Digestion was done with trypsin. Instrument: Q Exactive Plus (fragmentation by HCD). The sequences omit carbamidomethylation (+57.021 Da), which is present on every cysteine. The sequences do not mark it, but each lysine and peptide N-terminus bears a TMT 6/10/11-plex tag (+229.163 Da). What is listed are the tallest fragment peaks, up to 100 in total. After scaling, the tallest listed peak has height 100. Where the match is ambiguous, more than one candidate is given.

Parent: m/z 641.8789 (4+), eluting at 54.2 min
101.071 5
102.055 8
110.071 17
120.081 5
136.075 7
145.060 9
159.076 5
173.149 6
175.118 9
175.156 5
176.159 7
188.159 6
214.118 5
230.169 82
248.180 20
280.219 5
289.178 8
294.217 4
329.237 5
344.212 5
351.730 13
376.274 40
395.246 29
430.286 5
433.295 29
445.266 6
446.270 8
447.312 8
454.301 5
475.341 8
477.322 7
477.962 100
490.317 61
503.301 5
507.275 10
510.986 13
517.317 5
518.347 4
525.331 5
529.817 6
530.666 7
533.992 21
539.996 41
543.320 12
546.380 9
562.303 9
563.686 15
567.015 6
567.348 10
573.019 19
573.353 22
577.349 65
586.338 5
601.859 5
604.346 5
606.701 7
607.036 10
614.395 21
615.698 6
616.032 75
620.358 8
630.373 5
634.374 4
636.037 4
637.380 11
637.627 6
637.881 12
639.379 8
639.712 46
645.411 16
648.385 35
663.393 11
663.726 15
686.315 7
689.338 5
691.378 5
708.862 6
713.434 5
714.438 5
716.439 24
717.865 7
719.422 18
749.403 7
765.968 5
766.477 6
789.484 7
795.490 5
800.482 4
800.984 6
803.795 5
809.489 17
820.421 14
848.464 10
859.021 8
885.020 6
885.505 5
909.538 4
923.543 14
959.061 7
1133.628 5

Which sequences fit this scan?
1) KSDGKIDVSVEAASGGK 0.99

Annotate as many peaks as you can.
y1	376.274
y2	433.295
y3	490.317
y4	577.349
y4++	289.178
y5	648.385
y6	719.422
y7	848.464
y10	1133.628
b1++	294.217
b3	789.484
b3++	395.246
b7++	716.439
b7+++	477.962
b8++	765.968
b8+++	510.986
b9++	809.489
b9+++	539.996
b10++	859.021
b10+++	573.019
b11++	923.543
b11+++	616.032
b12++	959.061
b12+++	639.712
b13+++	663.393
y5-H2O	630.373
b9-H2O++	800.482
b9-NH3++	800.984
p-H2O++++	637.380
p-NH3++++	637.627
internal SG	145.060
internal AS	159.076
imm. E	102.055
intact tag	230.169
b10+++ isotope	573.353
p-NH3++++ isotope	637.881
b13+++ isotope	663.726